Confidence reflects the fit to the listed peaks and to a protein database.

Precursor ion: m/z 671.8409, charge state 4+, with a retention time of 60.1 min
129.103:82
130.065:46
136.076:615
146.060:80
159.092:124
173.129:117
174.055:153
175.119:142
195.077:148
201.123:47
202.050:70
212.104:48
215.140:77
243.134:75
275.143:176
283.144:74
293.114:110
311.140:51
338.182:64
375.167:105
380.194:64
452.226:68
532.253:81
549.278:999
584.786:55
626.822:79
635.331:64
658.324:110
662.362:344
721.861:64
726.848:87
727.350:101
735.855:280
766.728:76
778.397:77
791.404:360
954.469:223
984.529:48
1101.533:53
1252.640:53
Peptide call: EIHSC(cam)KVLEGVW(diox)IFYELPNYR
Confidence: 90%
Theoretical neutral mass: 2683.3105 Da
Precursor mass error: +8.9 ppm
Intensity explained: 78%
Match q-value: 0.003
Protein: Gamma-crystallin S (CRYGS, P22914)
Position in protein: 126-146
Residues the ladder does not order: E1-I2, S4-V11
Peak labels: 136.076 (immonium Y); 159.092 (immonium W); 175.119 (y1); 212.104 (internal-PN); 215.140 (a2); 243.134 (b2); 275.143 (y4(2+)); 283.144 (internal-FY-CO); 293.114 (internal-YE); 311.140 (internal-FY); 338.182 (y2); 375.167 (internal-GVW(diox)); 380.194 (b3); 452.226 (y3); 532.253 (y4-NH3); 549.278 (y4); 626.822 (b11(2+)); 662.362 (y5); 726.848 (b12-H2O(2+)); 727.350 (b12-NH3(2+)); 735.855 (b12(2+)); 791.404 (y6); 954.469 (y7); 1101.533 (y8); 1252.640 (b11)

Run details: Taxon: Homo sapiens. Conditions of this sample: material: lens fiber cells; extract: urea-insoluble fraction; lens region: inner nucleus. The digest was prepared with trypsin. Spectra were acquired by HCD fragmentation; the instrument was Q Exactive.